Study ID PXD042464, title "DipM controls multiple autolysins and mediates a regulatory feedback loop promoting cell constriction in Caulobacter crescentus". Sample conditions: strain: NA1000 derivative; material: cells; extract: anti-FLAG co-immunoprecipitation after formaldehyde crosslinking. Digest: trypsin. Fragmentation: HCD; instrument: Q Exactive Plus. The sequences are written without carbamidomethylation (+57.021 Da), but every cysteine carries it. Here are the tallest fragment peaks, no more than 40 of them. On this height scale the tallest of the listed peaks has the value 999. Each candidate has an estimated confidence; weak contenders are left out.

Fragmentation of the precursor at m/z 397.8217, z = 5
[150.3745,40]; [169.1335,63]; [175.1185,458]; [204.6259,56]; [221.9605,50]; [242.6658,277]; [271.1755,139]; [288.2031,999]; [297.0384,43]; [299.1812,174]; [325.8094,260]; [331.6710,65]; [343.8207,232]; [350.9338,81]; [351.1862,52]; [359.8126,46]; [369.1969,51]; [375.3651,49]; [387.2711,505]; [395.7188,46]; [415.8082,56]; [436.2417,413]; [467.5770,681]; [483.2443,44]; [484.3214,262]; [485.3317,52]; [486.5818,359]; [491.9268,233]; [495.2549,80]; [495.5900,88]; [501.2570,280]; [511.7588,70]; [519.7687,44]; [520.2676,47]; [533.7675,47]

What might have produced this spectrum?
AARHPEKQNRPDTPVLR
How sure: 0.99

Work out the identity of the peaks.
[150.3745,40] ?; [169.1335,63] ?; [175.1185,458] y1; [204.6259,56] ?; [221.9605,50] ?; [242.6658,277] y4^2; [271.1755,139] y2-NH3; [288.2031,999] y2; [297.0384,43] ?; [299.1812,174] b3; [325.8094,260] ?; [331.6710,65] b6^2; [343.8207,232] ?; [350.9338,81] ?; [351.1862,52] ?; [359.8126,46] ?; [369.1969,51] ?; [375.3651,49] ?; [387.2711,505] y3; [395.7188,46] b7^2; [415.8082,56] ?; [436.2417,413] b4; [467.5770,681] b12^3; [483.2443,44] ?; [484.3214,262] y4; [485.3317,52] ?; [486.5818,359] ?; [491.9268,233] ?; [495.2549,80] ?; [495.5900,88] ?; [501.2570,280] b13^3; [511.7588,70] ?; [519.7687,44] ?; [520.2676,47] ?; [533.7675,47] ?

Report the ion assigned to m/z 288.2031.
m/z 288.2031 is due to y2, that is, the last 2 residues (LR), charge 1+.